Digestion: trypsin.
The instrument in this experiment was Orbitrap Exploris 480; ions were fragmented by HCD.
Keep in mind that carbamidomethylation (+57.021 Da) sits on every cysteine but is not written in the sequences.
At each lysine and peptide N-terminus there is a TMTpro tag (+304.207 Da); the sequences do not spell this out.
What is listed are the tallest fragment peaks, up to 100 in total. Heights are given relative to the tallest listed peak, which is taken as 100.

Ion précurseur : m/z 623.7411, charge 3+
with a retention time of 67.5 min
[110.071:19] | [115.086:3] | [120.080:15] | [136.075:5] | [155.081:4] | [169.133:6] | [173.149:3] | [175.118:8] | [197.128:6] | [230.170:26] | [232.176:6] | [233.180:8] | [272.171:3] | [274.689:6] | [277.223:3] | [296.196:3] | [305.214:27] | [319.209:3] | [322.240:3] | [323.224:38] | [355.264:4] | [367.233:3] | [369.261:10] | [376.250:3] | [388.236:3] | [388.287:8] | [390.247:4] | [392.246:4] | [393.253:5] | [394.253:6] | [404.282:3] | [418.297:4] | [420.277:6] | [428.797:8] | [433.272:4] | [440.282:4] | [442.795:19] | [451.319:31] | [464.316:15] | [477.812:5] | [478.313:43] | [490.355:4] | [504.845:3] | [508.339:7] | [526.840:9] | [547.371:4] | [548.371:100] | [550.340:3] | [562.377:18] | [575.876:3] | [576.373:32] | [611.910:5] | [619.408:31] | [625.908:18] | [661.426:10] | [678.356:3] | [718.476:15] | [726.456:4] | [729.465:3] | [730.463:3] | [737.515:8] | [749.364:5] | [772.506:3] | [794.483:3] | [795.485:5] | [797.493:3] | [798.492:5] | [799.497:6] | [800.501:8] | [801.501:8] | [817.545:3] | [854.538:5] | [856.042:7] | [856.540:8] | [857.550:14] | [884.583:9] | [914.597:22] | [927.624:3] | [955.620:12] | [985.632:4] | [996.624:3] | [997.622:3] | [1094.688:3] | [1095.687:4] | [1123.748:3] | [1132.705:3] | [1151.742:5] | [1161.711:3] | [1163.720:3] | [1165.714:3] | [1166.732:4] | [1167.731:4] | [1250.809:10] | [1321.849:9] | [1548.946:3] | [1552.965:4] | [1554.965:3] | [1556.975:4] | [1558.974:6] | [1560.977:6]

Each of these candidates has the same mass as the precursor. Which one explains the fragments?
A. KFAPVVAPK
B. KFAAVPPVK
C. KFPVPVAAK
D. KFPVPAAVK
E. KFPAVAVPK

(A)
How many b and y ions match? 22 for A, 10 for B, 7 for C, 7 for D and 16 for E.

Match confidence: 0.99
Labelled peaks: [(120.080, "F immonium"), (169.133, "internal PV-CO"), (197.128, "internal PV"), (274.689, "y2(2+)"), (296.196, "internal PVV"), (305.214, "cleaved tag"), (367.233, "internal APVV"), (369.261, "b1(2+)"), (442.795, "b2(2+)"), (451.319, "y1"), (478.313, "b3(2+)"), (526.840, "b4(2+)"), (548.371, "y2"), (576.373, "b5(2+)"), (619.408, "y3"), (625.908, "b6(2+)"), (661.426, "b7(2+)"), (718.476, "y4"), (737.515, "b1"), (817.545, "y5"), (884.583, "b2"), (914.597, "y6"), (927.624, "a3"), (955.620, "b3"), (985.632, "y7"), (1123.748, "a5"), (1132.705, "y8"), (1151.742, "b5"), (1250.809, "b6"), (1321.849, "b7")]